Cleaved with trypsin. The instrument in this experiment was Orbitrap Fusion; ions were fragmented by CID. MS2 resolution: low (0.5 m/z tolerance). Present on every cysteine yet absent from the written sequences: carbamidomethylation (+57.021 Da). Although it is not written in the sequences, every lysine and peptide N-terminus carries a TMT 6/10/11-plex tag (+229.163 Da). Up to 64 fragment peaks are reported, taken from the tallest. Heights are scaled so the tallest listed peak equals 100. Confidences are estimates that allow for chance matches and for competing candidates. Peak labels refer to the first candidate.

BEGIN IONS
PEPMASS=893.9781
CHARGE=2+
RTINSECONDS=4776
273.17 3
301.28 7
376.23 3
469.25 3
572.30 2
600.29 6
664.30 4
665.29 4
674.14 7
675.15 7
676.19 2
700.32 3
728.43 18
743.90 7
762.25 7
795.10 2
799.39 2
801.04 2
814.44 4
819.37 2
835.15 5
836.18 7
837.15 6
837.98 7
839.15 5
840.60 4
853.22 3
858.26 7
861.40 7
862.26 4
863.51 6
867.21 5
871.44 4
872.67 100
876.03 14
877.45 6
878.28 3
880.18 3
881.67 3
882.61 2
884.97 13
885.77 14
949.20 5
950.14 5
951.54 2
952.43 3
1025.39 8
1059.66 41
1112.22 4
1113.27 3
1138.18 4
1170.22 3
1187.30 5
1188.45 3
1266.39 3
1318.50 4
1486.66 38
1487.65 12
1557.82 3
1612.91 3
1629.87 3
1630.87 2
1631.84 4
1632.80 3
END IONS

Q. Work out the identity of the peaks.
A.
762.25 y6
1059.66 y9
1318.50 y11
1486.66 y13
743.90 y13^2
301.28 b1
469.25 b3
600.29 b4
728.43 b5
1025.39 b8
1612.91 b13
273.17 a1
572.30 a4
700.32 a5
884.97 precursor-H2O^2
885.77 precursor-NH3^2
1487.65 y13 iso1

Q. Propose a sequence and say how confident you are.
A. APAMQPAEIQFAQR (confident)

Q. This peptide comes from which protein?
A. Ribosomal RNA processing protein 1 homolog B (RRP1B, Q14684), residues 2 to 15.

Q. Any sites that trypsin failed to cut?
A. It has none.

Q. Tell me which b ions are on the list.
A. b1, b3, b4, b5, b8 and b13.